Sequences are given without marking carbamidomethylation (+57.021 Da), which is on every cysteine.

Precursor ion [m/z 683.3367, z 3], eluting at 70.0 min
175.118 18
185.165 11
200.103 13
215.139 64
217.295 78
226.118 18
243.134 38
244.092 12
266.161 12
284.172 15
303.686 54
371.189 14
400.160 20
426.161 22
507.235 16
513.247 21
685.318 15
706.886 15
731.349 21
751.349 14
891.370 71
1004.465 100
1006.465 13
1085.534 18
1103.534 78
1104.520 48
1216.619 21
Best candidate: LEQAGADFIVICTNTMHK (99%)
Mods: only the fixed ones; Molecular formula: C88H142N24O28S2; Theoretical neutral mass: 2046.9867 Da; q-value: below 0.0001; Protein's organism: Streptococcus mutans; Measured neutral mass: 2046.988 Da; Residues the ladder does not order: L1-E2, A4-D7, I11-C12, T13-M16, H17-K18
Fragment matches:
200.103,internal-QA
215.139,a2
243.134,b2
244.092,internal-GAD
266.161,y2-H2O
284.172,y2
371.189,b3
685.318,b7
731.349,y6
1004.465,y8
1085.534,y9-H2O
1103.534,y9
1216.619,y10

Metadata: The biological source of the sample is Streptococcus mutans serotype C. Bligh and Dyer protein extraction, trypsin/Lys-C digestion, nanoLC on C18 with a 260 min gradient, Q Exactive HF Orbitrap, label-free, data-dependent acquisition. Recorded for this sample: material: cytoplasmic membrane; medium: Terleckyj defined medium; genotype: wild type. The enzyme used for digestion was trypsin. Data acquired on Q Exactive HF.